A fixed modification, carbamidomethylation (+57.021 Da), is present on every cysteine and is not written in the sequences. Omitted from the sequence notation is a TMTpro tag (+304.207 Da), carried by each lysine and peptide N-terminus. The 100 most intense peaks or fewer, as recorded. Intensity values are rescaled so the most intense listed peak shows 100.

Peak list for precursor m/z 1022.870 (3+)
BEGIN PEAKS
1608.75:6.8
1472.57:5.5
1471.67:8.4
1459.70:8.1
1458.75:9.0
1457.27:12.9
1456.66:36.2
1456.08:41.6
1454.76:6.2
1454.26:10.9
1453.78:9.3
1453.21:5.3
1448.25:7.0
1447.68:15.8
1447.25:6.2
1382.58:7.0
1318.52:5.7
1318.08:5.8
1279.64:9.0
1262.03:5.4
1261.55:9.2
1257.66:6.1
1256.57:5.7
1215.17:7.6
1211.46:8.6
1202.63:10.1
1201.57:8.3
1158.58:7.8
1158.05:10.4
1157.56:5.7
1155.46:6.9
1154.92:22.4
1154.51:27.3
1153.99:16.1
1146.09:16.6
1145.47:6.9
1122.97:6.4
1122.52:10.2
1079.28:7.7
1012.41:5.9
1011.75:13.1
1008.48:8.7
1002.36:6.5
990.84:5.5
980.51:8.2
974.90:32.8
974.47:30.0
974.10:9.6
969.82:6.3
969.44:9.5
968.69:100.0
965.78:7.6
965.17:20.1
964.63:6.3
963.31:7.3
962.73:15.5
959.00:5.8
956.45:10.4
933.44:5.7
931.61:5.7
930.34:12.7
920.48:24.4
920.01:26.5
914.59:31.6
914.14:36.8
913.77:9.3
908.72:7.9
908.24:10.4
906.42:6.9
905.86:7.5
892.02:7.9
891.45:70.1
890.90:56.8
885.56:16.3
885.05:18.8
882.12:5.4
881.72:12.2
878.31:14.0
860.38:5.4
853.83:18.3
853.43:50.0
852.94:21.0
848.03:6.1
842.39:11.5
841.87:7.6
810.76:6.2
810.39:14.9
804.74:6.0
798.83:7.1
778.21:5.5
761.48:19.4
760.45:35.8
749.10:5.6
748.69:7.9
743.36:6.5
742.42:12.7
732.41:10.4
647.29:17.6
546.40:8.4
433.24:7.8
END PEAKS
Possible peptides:
- QITIPSQEQEHSQKANEISYQ	very likely, 90%
Modifications: only the fixed ones
Intensity explained: 29%
Bond coverage: 16 of 20
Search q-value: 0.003
Source protein: Semenogelin II (A0A5F8AN13)
Location: 323-343
Protein's organism: Macaca mulatta
Measured neutral mass: 3065.588 Da
Peptide ends: one end was not made by the enzyme
Stretches of unproven order: P5-E8, Q9-E10
Fragment annotation:
* 433.24 = b1
* 546.40 = b2
* 647.29 = b3
* 760.45 = b4
* 761.48 = b4 13C
* 810.39 = b16^3
* 842.39 = b12^2
* 853.43 = b17^3
* 890.90 = b18^3
* 920.01 = b19^3
* 933.44 = y13^2
* 974.47 = b20^3
* 1122.52 = b14^2
* 1154.51 = y17^2
* 1158.05 = b15^2
* 1201.57 = b8 or y18-H2O^2
* 1256.57 = y8
* 1261.55 = y19^2
* 1279.64 = b17^2
* 1458.75 = b10
* 1459.70 = b10 13C
* 1471.67 = y10
* 1472.57 = y10 13C
* 1608.75 = y11

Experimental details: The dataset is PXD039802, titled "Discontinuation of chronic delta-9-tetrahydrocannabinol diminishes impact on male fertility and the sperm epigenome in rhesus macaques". Taxonomy: Macaca mulatta. Proteolysis: trypsin. Acquired on Orbitrap Fusion. MS2 resolution: low (0.5 m/z tolerance).